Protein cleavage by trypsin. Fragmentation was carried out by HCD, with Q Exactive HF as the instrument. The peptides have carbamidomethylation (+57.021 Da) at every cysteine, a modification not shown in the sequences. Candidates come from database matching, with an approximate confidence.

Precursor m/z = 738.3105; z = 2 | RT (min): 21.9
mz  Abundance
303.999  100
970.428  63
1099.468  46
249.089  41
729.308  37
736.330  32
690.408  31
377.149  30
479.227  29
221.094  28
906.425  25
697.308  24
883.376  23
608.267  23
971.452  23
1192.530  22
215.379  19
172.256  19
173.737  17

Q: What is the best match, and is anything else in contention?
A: M[Oxidation]TQESFQENAM[Oxidation]K
Estimated confidence: firm

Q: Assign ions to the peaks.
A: 970.428 = y8, 1099.468 = y9, 249.089 = b2, 729.308 = prec-H2O++, 736.330 = y6, 377.149 = b3, 479.227 = y4, 221.094 = a2, 906.425 = y8-CH4SO, 608.267 = y5

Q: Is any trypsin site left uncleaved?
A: No missed sites.

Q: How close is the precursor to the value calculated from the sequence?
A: Calculation gives m/z 738.3107, hence an error of -0.3 ppm.

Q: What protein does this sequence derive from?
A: Sad1 and UNC84 domain containing 2 (SUN2, F6PTU3), residues 506 to 517.

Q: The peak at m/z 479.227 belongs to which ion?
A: The ion at m/z 479.227 is y4, corresponding to the last 4 residues (NAMK), charge 1+.